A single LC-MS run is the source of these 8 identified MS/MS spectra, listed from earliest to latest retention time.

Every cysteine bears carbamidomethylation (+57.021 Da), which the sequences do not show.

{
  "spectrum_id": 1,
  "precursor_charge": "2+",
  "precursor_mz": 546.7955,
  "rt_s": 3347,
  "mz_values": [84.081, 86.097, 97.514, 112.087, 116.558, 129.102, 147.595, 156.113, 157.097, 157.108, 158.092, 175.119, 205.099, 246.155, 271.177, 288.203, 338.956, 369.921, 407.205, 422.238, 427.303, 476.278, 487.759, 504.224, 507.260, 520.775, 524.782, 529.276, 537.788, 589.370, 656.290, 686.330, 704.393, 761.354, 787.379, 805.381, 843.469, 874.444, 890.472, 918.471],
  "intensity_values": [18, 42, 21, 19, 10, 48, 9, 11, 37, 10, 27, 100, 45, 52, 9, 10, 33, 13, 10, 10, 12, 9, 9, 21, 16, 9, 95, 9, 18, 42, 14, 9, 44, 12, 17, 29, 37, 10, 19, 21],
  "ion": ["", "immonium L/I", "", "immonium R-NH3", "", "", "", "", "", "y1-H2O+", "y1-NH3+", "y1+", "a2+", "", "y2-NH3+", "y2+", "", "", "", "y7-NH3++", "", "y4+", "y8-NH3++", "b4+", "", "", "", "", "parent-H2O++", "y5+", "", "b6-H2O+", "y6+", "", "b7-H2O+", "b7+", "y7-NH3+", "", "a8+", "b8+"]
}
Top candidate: TMRDISTLR
Probability: 99%
Other contenders: nothing close
Matched intensity: 56% | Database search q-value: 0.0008 | Observed mass: 1091.576 Da

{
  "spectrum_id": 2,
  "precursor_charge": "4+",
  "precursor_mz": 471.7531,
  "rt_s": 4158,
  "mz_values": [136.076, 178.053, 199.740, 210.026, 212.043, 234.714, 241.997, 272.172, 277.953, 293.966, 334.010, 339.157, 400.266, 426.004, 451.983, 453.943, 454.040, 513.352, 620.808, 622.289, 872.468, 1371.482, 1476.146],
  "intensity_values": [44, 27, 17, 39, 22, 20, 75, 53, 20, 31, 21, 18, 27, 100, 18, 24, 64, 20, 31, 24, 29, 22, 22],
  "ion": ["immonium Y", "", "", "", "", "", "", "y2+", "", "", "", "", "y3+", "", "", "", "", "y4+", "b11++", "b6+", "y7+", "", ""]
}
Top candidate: SGRYGTYVKNNMLKPR
Probability: 90%
Other contenders: nothing close
Matched intensity: 30% | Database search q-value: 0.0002 | Observed mass: 1882.983 Da

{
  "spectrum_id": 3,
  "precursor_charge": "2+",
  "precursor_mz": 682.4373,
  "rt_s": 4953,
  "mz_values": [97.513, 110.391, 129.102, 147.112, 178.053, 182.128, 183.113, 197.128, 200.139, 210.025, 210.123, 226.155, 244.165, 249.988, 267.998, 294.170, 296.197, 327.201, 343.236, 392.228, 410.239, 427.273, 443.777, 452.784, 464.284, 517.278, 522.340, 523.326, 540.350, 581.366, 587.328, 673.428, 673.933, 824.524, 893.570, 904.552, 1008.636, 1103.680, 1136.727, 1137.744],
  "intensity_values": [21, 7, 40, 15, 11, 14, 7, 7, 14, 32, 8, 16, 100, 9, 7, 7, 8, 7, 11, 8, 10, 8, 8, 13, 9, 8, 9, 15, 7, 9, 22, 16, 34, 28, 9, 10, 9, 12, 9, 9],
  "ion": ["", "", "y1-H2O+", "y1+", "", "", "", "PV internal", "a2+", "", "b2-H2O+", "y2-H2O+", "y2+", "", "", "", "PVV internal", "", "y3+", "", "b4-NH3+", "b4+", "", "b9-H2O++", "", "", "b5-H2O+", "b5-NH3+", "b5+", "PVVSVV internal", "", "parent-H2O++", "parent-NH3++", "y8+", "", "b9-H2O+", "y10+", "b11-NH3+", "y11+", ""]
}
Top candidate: QVKALPVVSVVPK
Probability: 99%
Other contenders: nothing close
Matched intensity: 68% | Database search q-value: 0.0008 | Observed mass: 1362.860 Da

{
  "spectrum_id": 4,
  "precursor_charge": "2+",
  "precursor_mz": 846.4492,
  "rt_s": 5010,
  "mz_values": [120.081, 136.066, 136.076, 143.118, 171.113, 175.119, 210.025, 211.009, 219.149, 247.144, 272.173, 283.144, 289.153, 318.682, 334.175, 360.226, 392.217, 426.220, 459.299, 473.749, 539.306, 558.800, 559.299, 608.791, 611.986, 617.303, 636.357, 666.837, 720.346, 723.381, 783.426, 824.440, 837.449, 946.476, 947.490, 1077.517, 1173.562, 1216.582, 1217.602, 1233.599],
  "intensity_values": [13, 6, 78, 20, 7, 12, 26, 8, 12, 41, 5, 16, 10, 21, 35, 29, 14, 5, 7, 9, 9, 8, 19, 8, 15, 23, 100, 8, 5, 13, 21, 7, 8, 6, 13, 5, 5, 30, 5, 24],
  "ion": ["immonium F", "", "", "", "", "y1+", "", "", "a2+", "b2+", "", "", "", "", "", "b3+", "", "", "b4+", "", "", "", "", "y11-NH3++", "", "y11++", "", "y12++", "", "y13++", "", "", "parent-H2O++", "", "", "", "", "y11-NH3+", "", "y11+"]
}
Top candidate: FVIVPSTVETRGCAR
Probability: 90%
Other contenders: nothing close
Matched intensity: 32% | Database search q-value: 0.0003 | Observed mass: 1690.884 Da

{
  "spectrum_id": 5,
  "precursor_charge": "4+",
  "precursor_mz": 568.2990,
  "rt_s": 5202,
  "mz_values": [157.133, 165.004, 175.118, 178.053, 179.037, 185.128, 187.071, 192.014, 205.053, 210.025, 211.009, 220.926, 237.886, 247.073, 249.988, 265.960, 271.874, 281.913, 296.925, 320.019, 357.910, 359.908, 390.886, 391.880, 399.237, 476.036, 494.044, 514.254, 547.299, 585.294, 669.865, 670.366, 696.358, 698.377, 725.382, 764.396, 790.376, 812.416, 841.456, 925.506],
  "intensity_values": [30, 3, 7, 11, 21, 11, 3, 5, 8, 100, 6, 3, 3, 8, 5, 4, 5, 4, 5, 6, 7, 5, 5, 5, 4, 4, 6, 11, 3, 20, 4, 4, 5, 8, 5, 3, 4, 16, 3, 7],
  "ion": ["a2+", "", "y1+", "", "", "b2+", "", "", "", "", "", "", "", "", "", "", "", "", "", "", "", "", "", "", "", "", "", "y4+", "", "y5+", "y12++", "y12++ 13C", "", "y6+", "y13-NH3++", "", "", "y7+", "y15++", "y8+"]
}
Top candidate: ALMDASSKQGVEKINIAMAHR
Probability: 90%
Other contenders: nothing close
Matched intensity: 33% | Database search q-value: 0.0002 | Observed mass: 2269.167 Da

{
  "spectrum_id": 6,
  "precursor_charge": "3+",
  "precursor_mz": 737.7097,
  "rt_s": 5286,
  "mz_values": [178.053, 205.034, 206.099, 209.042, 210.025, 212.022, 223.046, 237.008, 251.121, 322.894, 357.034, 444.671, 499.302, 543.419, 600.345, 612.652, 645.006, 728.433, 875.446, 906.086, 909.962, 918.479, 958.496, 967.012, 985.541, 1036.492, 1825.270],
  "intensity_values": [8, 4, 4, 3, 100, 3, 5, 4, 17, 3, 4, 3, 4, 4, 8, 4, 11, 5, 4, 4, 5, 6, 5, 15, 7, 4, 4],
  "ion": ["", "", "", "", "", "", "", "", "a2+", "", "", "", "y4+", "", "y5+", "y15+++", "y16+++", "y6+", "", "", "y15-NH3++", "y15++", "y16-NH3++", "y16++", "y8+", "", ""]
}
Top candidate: MFPPINHNFQQEKTLNPR
Probability: 90%
Other contenders: nothing close
Matched intensity: 35% | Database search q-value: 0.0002 | Observed mass: 2210.107 Da

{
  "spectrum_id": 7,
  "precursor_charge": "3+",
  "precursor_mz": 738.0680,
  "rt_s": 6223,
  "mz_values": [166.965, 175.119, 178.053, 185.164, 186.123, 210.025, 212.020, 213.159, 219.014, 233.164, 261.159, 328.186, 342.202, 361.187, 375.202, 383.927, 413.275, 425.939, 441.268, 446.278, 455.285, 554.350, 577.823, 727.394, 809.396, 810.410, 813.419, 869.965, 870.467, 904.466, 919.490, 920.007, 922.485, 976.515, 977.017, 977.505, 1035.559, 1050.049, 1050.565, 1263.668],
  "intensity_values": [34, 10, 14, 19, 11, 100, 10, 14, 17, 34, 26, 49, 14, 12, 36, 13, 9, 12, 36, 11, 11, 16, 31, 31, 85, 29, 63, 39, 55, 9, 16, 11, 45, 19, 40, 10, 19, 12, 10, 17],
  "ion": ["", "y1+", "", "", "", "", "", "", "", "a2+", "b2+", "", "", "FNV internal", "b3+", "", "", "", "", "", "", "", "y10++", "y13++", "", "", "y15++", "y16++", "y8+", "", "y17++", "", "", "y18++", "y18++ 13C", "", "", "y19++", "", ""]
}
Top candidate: IFNVLGDAIDQRGPVGEKQR
Probability: 90%
Other contenders: nothing close
Matched intensity: 40% | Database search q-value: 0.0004 | Protein match: ATP synthase subunit beta (C3747_137g85, A0A2V2WKF5) | Observed mass: 2211.182 Da

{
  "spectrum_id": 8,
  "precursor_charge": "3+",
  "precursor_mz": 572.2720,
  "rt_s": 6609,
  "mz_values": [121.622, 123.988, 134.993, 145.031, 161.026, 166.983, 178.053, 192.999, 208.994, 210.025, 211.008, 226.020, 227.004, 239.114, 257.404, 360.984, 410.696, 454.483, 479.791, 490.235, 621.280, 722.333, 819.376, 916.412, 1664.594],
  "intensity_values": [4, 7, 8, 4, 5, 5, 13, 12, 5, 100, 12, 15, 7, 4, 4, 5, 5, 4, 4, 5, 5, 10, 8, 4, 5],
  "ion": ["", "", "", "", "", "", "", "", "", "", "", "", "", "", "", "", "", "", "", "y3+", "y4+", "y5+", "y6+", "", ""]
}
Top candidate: SWHTPLSSPTMWER
Probability: 90%
Other contenders: nothing close
Matched intensity: 11% | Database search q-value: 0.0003 | Observed mass: 1713.794 Da

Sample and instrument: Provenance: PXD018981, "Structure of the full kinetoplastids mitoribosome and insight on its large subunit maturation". The study's record names Leishmania tarentolae and Trypanosoma cruzi cruzi. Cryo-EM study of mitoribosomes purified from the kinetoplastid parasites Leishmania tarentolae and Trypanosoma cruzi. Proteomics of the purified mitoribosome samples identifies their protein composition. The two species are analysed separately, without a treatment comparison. Proteolytic enzyme: trypsin. Mass spectrometer: Q Exactive.